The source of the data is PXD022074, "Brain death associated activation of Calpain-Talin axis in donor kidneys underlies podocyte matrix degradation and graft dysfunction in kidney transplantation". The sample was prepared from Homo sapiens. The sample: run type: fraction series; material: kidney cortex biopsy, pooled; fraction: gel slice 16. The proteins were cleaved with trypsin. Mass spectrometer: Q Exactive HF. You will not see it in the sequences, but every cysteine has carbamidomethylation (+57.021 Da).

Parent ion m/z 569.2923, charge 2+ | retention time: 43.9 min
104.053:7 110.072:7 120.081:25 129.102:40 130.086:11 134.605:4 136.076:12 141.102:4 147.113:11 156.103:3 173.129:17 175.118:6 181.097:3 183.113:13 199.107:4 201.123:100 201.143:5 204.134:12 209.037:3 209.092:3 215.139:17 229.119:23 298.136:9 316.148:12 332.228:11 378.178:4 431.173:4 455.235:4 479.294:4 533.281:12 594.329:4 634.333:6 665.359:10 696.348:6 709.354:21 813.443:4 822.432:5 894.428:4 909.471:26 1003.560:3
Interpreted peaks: 201.123 -> a2, 129.102 -> y1-H2O, 909.471 -> y8, 120.081 -> imm F, 229.119 -> b2, 709.354 -> y6, 316.148 -> b3, 204.134 -> y2, 147.113 -> y1, 130.086 -> y1-NH3, 332.228 -> y3, 298.136 -> b3-H2O, 822.432 -> y7, 455.235 -> y8++, 594.329 -> y5, 479.294 -> y4
Ranked matches:
- DLSLDDFKGK - near certain, 99%
PTMs: none
Precursor mass error: -1.1 ppm
Intensity explained: 66%
Backbone bonds with an ion: 8 of 9
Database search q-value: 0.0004
Order taken from the database: D1-L2